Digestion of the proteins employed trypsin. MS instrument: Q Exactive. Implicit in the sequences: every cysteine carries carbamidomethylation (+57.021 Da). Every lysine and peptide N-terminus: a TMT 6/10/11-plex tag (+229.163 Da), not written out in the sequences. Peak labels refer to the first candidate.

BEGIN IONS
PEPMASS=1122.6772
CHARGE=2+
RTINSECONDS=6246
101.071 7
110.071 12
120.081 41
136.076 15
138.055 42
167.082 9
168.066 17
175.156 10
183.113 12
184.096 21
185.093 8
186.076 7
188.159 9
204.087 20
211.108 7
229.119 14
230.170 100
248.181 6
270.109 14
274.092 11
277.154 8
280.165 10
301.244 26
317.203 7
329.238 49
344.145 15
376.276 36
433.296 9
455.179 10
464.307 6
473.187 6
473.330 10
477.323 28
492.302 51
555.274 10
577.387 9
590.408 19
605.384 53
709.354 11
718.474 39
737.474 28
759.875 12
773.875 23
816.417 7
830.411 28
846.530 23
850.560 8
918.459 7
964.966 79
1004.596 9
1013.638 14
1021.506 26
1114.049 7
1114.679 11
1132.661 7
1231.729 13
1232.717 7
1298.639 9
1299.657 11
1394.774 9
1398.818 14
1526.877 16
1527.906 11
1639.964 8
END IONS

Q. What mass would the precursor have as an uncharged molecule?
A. Multiplying (m/z − 1.00728) by 2 gives a neutral mass of 2243.340 Da.

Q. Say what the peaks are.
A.
ion	m/z
intact tag	230.170
b3+	605.384
b2+	492.302
b1+	329.238
F immonium	120.081
b4+	718.474
y1+	376.276
y4+	737.474
y2+	477.323
a1+	301.244
b5+	846.530
y3+	590.408
y11+	1526.877
Y immonium	136.076
y10+	1398.818
b9+	1231.729
b7+	1004.596
a3+	577.387
b10+	1394.774
internal-YL	277.154
y12+	1639.964
y5+	850.560
b8+	1132.661
Q immonium	101.071
a2+	464.307

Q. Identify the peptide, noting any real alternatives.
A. VYLIQGTQVYIFLTK
Posterior probability: 99%